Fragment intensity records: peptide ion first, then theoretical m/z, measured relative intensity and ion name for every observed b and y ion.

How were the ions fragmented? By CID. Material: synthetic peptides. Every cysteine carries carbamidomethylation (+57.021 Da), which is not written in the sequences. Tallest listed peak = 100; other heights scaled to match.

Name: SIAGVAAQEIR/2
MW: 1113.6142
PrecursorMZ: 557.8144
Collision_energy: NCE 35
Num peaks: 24
175.119 20 y1
201.123 14 b2
272.160 24 b3
288.203 13 y2
308.674 2 y5++
329.182 9 b4
344.193 2 y6++
393.727 5 y7++
417.246 13 y3
422.238 6 y8++
428.250 36 b5
457.756 64 y9++
499.287 18 b6
514.298 17 y10++
545.304 47 y4
570.325 8 b7
616.341 46 y5
687.378 100 y6
698.383 10 b8
786.447 11 y7
827.426 10 b9
843.468 38 y8
914.505 25 y9
940.510 22 b10

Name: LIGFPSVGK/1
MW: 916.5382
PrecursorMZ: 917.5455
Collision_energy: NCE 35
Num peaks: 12
284.197 2 b3
303.203 3 y3
390.235 3 y4
431.265 4 b4
487.287 100 y5
528.318 4 b5
615.350 6 b6
634.356 9 y6
691.377 53 y7
714.419 18 b7
771.440 7 b8
804.461 5 y8

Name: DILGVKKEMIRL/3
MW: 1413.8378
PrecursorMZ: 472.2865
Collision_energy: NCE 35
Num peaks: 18
201.147 33 y3++
229.118 12 b2
288.203 2 y2
313.697 1 b6++
342.202 6 b3
395.236 2 y6++
399.224 1 b4
401.287 2 y3
442.266 1 b8++
459.284 5 y7++
508.818 2 y8++
532.328 3 y4
537.329 40 y9++
593.871 100 y10++
642.379 2 b11++
661.370 4 y5
754.482 2 b7
789.465 2 y6

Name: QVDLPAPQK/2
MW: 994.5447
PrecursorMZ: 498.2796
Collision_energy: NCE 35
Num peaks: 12
228.134 5 b2
327.203 2 y6++
343.161 1 b3
372.224 13 y3
384.716 2 y7++
443.261 4 y4
456.245 6 b4
540.314 100 y5
624.335 2 b6
653.398 2 y6
768.425 18 y7
849.446 2 b8

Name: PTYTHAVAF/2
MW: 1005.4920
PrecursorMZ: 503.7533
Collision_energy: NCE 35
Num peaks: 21
166.086 53 y1
199.108 6 b2
237.123 29 y2
300.642 7 b5++
323.171 2 y6++
336.192 35 y3
362.171 2 b3
385.695 43 b7++
404.703 52 y7++
407.229 72 y4
421.214 100 b8++
455.227 6 y8++
463.219 5 b4
544.288 3 y5
600.278 10 b5
645.336 4 y6
671.315 23 b6
770.383 52 b7
808.399 12 y7
841.420 62 b8
909.446 4 y8